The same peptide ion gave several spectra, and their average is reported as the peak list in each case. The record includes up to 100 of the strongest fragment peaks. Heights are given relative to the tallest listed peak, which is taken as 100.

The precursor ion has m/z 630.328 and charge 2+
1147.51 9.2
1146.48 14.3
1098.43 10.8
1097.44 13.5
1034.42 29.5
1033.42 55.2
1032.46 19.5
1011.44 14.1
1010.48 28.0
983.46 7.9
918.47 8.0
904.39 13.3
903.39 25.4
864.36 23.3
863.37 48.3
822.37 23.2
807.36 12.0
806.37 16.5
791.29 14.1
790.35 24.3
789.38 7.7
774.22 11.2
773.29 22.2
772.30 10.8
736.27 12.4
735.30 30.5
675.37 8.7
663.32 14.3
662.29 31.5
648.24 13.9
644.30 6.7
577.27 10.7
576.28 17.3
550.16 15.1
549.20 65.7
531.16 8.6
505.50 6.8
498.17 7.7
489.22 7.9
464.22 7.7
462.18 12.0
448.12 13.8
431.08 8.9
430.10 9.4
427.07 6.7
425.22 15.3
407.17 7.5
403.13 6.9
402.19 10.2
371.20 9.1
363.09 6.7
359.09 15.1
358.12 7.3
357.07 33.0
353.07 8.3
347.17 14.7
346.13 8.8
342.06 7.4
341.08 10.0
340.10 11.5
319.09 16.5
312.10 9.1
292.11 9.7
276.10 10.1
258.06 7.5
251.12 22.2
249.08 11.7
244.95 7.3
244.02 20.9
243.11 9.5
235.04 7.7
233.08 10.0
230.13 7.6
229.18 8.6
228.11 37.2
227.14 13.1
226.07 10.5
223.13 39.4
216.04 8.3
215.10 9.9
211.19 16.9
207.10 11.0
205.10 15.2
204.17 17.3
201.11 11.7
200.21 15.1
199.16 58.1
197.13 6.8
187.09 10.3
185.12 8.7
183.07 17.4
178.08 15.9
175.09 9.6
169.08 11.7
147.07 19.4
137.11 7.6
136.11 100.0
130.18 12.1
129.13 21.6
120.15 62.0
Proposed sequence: LNELQLSDAEK
Posterior probability: 0.99
Modified residues: none
Elemental formula: C53H90N14O21
Calculated mass: 1258.6405 Da
Bond coverage: 10 of 10
Residues whose order the peaks leave open: none
Identified fragments: 147.07 is y1, 228.11 is b2, 258.06 is y2-H2O, 276.10 is y2, 340.10 is b3-NH3, 347.17 is y3, 357.07 is b3, 358.12 is b3 M+1, 462.18 is y4, 531.16 is y5-H2O, 549.20 is y5, 550.16 is y5 M+1, 644.30 is y6-H2O, 662.29 is y6, 663.32 is y6 M+1, 772.30 is y7-H2O, 773.29 is y7-NH3, 774.22 is y7-NH3 M+1, 790.35 is y7, 791.29 is y7 M+1, 903.39 is y8, 904.39 is y8 M+1, 1032.46 is y9, 1146.48 is y10, 1147.51 is y10 M+1

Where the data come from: The sample was sourced from Zea mays. Ion dissociation was performed by HCD. MS2 resolution: low (0.5 m/z tolerance).